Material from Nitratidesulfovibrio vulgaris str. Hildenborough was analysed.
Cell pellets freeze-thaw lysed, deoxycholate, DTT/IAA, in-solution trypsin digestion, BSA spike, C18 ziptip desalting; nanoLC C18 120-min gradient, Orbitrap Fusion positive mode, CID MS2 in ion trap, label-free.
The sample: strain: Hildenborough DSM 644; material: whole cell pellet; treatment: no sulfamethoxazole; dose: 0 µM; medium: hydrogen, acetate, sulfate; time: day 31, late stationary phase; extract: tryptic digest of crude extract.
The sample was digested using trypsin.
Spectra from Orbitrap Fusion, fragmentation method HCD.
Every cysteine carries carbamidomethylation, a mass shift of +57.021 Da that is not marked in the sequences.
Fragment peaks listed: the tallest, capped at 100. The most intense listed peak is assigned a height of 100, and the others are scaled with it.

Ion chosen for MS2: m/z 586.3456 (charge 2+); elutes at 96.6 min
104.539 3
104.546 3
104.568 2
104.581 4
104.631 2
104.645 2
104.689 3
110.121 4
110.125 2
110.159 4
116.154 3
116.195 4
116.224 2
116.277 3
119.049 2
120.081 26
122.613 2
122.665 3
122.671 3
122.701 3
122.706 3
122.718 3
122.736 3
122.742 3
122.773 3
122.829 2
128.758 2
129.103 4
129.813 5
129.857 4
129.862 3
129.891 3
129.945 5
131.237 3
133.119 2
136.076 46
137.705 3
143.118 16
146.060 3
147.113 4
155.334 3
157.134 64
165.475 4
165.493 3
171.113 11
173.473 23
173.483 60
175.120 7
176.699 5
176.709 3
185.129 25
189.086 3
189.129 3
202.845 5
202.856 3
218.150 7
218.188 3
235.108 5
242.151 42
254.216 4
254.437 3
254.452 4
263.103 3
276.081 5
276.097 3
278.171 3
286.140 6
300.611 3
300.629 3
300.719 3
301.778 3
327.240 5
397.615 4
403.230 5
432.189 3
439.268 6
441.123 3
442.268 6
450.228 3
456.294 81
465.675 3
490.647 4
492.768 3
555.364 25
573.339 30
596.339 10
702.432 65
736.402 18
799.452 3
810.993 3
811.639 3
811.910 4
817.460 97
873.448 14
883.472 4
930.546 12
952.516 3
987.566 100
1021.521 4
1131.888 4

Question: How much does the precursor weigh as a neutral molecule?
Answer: The value is 1170.677 Da, the product of (m/z − 1.00728) and 2.

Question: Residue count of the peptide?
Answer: 11 amino acid residues.

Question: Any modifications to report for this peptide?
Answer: No modification to report.

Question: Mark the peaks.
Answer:
m/z 175.120: y1
m/z 456.294: y4
m/z 555.364: y5
m/z 702.432: y6
m/z 817.460: y7
m/z 930.546: y8
m/z 987.566: y9
m/z 185.129: b2
m/z 242.151: b3
m/z 439.268: y4-17
m/z 799.452: y7-18
m/z 157.134: a2
m/z 143.118: int LG-28
m/z 171.113: int LG
m/z 235.108: int DF-28
m/z 263.103: int DF
m/z 286.140: int GLD
m/z 120.081: F immonium

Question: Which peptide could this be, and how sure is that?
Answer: ALGLDFVPLAR
Probability: 99%
Probable second peptide in the scan: KAIEPGYNFYGINAAK, 3+, precursor 585.97. Ions: y1 147.113, y2 218.150, y4 403.230, b4 442.268, y6 573.339, b6 596.339, y7 736.402, b8 873.448, y8 883.472